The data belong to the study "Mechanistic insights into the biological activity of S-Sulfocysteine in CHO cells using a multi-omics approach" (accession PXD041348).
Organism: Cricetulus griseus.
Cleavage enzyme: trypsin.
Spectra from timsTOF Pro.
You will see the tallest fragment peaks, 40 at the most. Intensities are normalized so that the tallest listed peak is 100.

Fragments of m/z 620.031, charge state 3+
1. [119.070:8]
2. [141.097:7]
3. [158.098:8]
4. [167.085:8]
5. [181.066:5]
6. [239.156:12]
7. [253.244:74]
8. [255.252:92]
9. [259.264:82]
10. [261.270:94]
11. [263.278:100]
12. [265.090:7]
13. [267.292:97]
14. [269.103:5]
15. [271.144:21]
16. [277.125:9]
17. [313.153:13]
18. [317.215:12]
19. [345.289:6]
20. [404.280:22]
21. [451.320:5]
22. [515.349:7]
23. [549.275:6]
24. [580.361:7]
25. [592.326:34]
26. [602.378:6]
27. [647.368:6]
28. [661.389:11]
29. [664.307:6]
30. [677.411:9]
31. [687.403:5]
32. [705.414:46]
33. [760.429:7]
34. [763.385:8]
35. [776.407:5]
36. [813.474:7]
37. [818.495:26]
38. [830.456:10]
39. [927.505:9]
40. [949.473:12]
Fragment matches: [(451.320, "y1 +K(tmtpro)"), (580.361, "y2 +E"), (830.456, "y4 +SY"), (927.505, "y5 +P"), (592.326, "b3 +(tmtpro)-DAT"), (705.414, "b4 +L"), (818.495, "b5 +L"), (687.403, "b4-H2O"), (677.411, "a4")]
Interpretation: (tmtpro)-DATLLLPSYEK(tmtpro)
P(correct): 0.99
Molecular formula: C73[13C]14H142N14[15N]4O25
Intensity explained: 16%
Backbone bonds with an ion: 7 of 10
Measured neutral mass: 1857.071 Da